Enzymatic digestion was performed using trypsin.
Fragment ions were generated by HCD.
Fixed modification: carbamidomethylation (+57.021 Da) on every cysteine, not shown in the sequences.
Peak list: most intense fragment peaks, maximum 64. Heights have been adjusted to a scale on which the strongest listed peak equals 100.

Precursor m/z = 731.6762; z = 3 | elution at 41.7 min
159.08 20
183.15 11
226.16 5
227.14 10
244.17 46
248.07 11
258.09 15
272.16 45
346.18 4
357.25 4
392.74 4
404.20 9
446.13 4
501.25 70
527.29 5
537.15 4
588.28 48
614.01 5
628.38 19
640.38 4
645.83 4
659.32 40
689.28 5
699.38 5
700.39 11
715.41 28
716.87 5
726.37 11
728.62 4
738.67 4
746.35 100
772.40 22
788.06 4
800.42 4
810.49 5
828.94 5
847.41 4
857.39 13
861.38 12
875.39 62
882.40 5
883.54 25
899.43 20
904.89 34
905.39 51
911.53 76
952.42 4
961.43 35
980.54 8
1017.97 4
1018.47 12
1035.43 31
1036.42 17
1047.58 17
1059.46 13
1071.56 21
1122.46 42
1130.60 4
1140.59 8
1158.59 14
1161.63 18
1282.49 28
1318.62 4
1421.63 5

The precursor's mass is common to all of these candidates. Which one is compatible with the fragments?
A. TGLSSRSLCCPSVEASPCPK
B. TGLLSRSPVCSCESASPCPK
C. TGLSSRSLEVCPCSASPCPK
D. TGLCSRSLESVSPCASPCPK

Chosen: B (TGLLSRSPVCSCESASPCPK). b and y ion matches: 9 for A, 22 for B, 10 for C and 9 for D.

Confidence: firm
Ion assignments: 159.08 is b(2); 226.16 is y(2)-H2O; 227.14 is y(2)-NH3; 244.17 is y(2); 248.07 is int CS; 258.09 is int PC; 272.16 is b(3); 404.20 is y(3); 501.25 is y(4); 537.15 is int CSCE; 588.28 is y(5); 628.38 is b(6); 659.32 is y(6); 715.41 is b(7); 746.35 is y(7); 857.39 is y(8)-H2O; 861.38 is y(15)++; 875.39 is y(8); 883.54 is a(9); 904.89 is y(16)++; 905.39 is y(16)++ 13C; 911.53 is b(9); 952.42 is y(17)-H2O++; 961.43 is y(17)++; 1017.97 is y(18)++; 1035.43 is y(9); 1071.56 is b(10); 1122.46 is y(10); 1130.60 is a(11); 1140.59 is b(11)-H2O; 1158.59 is b(11); 1282.49 is y(11); 1318.62 is b(12)